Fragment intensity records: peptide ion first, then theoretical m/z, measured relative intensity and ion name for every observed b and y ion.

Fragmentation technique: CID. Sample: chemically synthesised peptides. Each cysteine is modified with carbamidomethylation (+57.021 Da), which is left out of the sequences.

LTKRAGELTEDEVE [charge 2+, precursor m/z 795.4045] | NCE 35
247.129	20	y2
376.171	10	y3
435.264	20	b8(2+)
485.788	30	b9(2+)
491.198	20	y4
499.335	70	b4
550.309	90	b10(2+)
570.372	50	b5
607.822	529	b11(2+)
620.241	20	y5
627.394	50	b6
672.344	749	b12(2+)
688.339	80	y12(2+)
721.878	999	b13(2+)
738.862	40	y13(2+)
756.436	200	b7
834.373	30	y7
869.520	260	b8
970.568	120	b9
1091.474	20	y10
1099.611	240	b10
1214.638	210	b11
1247.575	50	y11
1343.680	110	b12
1375.670	10	y12
1442.749	10	b13

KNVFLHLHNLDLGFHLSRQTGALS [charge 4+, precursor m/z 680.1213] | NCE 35
219.134	28	y2
290.171	14	y3
342.214	14	b3
347.193	14	y4
370.216	28	b6(2+)
426.758	28	b7(2+)
448.240	14	y5
462.921	28	y13(3+)
466.762	14	y9(2+)
482.273	28	b12(3+)
489.282	14	b4
495.288	56	b8(2+)
501.281	28	b13(3+)
535.291	84	y10(2+)
550.303	28	b14(3+)
552.309	70	b9(2+)
576.299	42	y6
576.972	28	y16(3+)
595.990	281	b15(3+)
602.366	84	b5
608.825	113	y11(2+)
622.659	155	y17(3+)
633.684	211	b16(3+)
637.336	70	y12(2+)
660.353	155	y18(3+)
662.695	380	b17(3+)
666.365	577	b11(2+)
693.878	338	y13(2+)
706.040	42	y19(3+)
714.729	84	b18(3+)
722.907	42	b12(2+)
732.400	42	y7
739.425	70	b6
743.734	84	y20(3+)
751.392	113	y14(2+)
757.415	113	b19(3+)
791.098	211	b20(3+)
792.757	98	y21(3+)
807.934	28	y15(2+)
810.105	310	b21(3+)
819.432	253	y8
824.952	295	b14(2+)
825.780	253	y22(3+)
833.784	999	b22(3+)
852.509	84	b7
863.794	661	y23(3+)
864.955	661	y16(2+)
871.478	211	b23(3+)
893.481	56	b15(2+)
932.516	155	y9
933.484	169	y17(2+)
950.023	28	b16(2+)
989.568	28	b8
1058.556	28	y19(2+)
1069.575	28	y10
1071.590	56	b18(2+)
1186.143	56	b20(2+)
1188.632	14	y21(2+)

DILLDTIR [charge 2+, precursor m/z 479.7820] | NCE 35
175.119	140	y1
229.118	480	b2
288.203	360	y2
309.184	20	y5(2+)
342.202	500	b3
365.727	270	y6(2+)
389.251	170	y3
422.269	110	y7(2+)
455.286	490	b4
504.278	849	y4
570.313	50	b5
617.362	819	y5
671.361	40	b6
730.446	999	y6
784.445	40	b7

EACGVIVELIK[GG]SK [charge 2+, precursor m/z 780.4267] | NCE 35
234.145	50	y2
361.118	40	b3
416.250	50	y6(2+)
418.139	30	b4
476.283	460	y3
517.208	200	b5
522.327	30	y8(2+)
571.861	300	y9(2+)
589.367	420	y4
600.372	30	y10(2+)
630.292	190	b6
663.858	60	b11(2+)
680.387	340	y11(2+)
702.451	330	y5
707.374	250	b12(2+)
715.905	539	y12(2+)
729.360	160	b7
831.493	569	y6
858.403	110	b8
930.562	769	y7
971.487	210	b9
1043.646	999	y8
1084.571	170	b10
1142.714	80	y9
1199.736	160	y10
1326.709	100	b11
1359.766	10	y11
1413.741	80	b12
1430.804	30	y12